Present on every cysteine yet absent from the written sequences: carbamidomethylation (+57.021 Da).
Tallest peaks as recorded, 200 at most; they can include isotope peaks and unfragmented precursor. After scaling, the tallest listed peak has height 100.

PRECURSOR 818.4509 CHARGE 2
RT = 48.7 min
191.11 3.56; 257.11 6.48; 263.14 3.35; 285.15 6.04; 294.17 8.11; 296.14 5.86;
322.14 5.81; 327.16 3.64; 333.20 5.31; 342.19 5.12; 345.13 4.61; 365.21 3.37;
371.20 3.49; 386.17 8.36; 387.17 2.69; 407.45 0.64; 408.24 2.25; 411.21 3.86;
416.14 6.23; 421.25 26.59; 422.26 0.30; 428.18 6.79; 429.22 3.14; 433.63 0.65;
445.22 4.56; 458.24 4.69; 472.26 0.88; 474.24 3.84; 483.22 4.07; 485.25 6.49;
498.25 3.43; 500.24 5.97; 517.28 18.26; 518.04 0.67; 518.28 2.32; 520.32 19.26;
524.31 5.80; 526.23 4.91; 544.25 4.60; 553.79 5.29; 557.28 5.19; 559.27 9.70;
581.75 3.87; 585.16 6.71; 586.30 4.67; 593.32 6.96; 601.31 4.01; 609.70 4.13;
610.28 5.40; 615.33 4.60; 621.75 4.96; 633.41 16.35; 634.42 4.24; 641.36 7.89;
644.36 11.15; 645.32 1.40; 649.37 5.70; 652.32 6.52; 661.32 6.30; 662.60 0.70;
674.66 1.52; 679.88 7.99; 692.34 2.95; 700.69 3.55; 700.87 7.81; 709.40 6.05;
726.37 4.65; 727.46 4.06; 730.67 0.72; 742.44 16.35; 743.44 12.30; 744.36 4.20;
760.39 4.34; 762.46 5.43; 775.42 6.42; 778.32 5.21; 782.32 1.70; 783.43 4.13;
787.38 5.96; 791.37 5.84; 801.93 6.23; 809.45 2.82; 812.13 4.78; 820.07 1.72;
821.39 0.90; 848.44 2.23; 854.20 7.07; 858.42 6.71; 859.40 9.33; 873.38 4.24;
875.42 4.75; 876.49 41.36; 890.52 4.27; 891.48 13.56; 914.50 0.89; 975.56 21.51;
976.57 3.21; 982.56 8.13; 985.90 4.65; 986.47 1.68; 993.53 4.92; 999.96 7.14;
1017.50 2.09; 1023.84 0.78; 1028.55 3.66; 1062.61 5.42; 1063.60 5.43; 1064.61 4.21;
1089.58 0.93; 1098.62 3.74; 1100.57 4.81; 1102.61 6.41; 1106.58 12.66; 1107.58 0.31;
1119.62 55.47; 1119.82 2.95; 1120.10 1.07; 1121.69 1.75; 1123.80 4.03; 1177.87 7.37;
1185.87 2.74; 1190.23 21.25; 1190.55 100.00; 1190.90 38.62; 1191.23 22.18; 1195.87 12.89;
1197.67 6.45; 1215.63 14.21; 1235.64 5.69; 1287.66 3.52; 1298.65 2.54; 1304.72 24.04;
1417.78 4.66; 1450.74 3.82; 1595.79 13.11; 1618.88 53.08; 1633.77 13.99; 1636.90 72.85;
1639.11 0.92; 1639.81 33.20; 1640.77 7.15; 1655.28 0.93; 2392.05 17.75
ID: AFLNAGSVNEIVFVR
Assignment confidence: high, 99%
Modifications: none; Elemental formula: C75H118N20O21; Calculated monoisotopic mass: 1634.8780 Da; Source protein: cysteine desulfurase (Fjoh_4655, A5FAW9); Position in protein: 316-330; Species: Flavobacterium johnsoniae; Precursor neutral mass: 1634.887 Da; Order taken from the database: A1-F2, N4-A5, F13-R15
Assigned peaks:
| m/z | ion |
|---|---|
| 1119.62 | y10+ |
| 876.49 | y7+ |
| 1304.72 | y12+ |
| 975.56 | y8+ |
| 520.32 | y4+ |
| 517.28 | b5+ |
| 633.41 | y5+ |
| 1215.63 | b12+ |
| 700.87 | y13-NH3++ |
| 1102.61 | y10-NH3+ |
| 661.32 | b7+ |
| 709.40 | y13++ |
| 1063.60 | y9+ M+1 |
| 762.46 | y6+ |
| 1062.61 | y9+ |
| 557.28 | b6-NH3+ |
| 1417.78 | y13+ |
| 760.39 | b8+ |
| 1064.61 | y9+ M+2 |
| 1287.66 | y12-NH3+ |
| 976.57 | y8+ M+1 |
| 429.22 | b4-NH3+ |
| 809.45 | parent-H2O++ |
| 518.28 | b5+ M+1 |
| 986.47 | b10-NH3+ |

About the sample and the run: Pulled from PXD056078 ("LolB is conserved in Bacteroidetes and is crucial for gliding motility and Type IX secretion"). The sample comes from Flavobacterium johnsoniae. For digestion, trypsin was used. The measurements were made on timsTOF Pro.